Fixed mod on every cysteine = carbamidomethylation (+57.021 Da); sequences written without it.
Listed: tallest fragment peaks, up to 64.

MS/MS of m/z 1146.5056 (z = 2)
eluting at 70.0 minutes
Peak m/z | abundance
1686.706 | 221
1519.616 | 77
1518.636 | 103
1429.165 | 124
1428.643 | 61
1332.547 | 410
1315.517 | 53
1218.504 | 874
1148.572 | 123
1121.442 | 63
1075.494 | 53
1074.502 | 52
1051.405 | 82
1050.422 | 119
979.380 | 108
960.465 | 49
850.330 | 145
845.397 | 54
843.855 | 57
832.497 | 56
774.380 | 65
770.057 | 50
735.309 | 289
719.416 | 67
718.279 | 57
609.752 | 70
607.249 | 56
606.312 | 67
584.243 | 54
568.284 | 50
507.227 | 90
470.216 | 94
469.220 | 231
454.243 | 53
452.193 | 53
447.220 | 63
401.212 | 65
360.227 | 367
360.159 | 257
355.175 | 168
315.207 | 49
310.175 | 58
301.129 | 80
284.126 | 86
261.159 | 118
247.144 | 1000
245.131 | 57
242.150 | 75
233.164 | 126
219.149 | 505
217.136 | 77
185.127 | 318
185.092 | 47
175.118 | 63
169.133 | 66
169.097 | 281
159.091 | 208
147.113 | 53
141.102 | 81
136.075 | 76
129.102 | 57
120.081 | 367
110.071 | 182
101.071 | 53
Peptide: VFLMDPAWNPAAEDQCFDR(+10)
Estimated confidence: 99%
Next best: nothing close
PTMs: a heavy SILAC label on R19
Formula: C95[13C]6H144N22[15N]4O31S2
Precursor mass error: -2.1 ppm
Explained intensity: 78%
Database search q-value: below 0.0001
Taxon: Homo sapiens
Precursor neutral mass: 2290.997 Da
Residues the ladder does not order: V1-F2, M4-D5, P6-A7, F17-D18
What each peak is:
b2 247.144
y10 1218.504
a2 219.149
y11 1332.547
b3 360.227
Imm-F 120.081
y1 185.127
y5 735.309
int PA 169.097
int LMD 360.159
int PAWN 469.220
y14 1686.706
Imm-W 159.091
int PAW 355.175
y6 850.330
int FL-CO 233.164
y8 1050.422
int FL 261.159
y7 979.380
y12 1518.636
int FLMD 507.227
int PA-CO 141.102
int WN 301.129
int LM-CO 217.136
y10++ 609.752
b7 774.380
y9 1121.442
y3 447.220
y14++ 843.855
int LM 245.131
y5-NH3 718.279
y4 607.249
y11-NH3 1315.517
Imm-Q 101.071
b9 1074.502
b8 960.465

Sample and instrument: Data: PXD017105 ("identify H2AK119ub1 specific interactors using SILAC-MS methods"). In terms of species, the sample is from Homo sapiens. Sample conditions: strain: HEK293T; material: nuclear extract pull-down; extract: mononucleosome pull-down, in-gel digest; bait: H2AK119ub1 mononucleosome and unmodified H2A mononucleosome mixed. Enzyme used for proteolysis: trypsin. Instrument: Q Exactive; fragmentation: HCD.